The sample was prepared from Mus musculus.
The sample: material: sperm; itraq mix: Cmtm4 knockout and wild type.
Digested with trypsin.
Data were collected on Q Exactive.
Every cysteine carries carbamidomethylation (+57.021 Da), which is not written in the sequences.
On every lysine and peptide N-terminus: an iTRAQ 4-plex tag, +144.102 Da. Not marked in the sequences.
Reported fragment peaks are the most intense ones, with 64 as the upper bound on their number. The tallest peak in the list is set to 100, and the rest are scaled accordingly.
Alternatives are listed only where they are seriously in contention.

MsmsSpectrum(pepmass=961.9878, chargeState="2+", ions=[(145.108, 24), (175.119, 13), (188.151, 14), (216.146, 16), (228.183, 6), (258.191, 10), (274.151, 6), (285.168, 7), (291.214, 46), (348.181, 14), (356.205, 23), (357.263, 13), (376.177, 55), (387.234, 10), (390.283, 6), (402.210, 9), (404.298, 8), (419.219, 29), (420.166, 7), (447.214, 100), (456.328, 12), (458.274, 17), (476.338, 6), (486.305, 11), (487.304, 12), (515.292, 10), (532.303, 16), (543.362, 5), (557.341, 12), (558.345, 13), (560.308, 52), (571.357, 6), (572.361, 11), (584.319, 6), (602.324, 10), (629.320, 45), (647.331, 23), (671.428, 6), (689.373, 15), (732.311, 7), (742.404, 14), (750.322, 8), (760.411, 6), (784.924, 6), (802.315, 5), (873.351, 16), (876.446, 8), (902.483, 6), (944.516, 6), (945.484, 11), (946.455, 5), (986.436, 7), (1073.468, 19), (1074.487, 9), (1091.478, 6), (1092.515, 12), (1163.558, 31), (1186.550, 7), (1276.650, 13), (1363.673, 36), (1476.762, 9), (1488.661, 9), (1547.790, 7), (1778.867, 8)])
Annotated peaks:
291.214,y1
876.446,y6
1092.515,y8
1163.558,y9
1276.650,y10
1476.762,y12
1547.790,y13
216.146,b1
376.177,b2
447.214,b3
647.331,b5
760.411,b6
1363.673,b11
946.455,y7-NH3
629.320,b5-H2O
742.404,b6-H2O
188.151,a1
348.181,a2
419.219,a3
145.108,tag ion
Assignment: ACALSIAESCRPGDK, 0.99
Modified residues: only the fixed ones
Precursor error: +0.9 ppm
Share of listed intensity explained: 52%
Bond coverage: 9 of 14
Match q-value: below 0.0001
Protein match: Succinate dehydrogenase [ubiquinone] flavoprotein subunit, mitochondrial (Sdha, Q8K2B3)
Protein's organism: Mus musculus
Residues the ladder does not order: L4-S5, E8-S9, C10-R11, P12-D14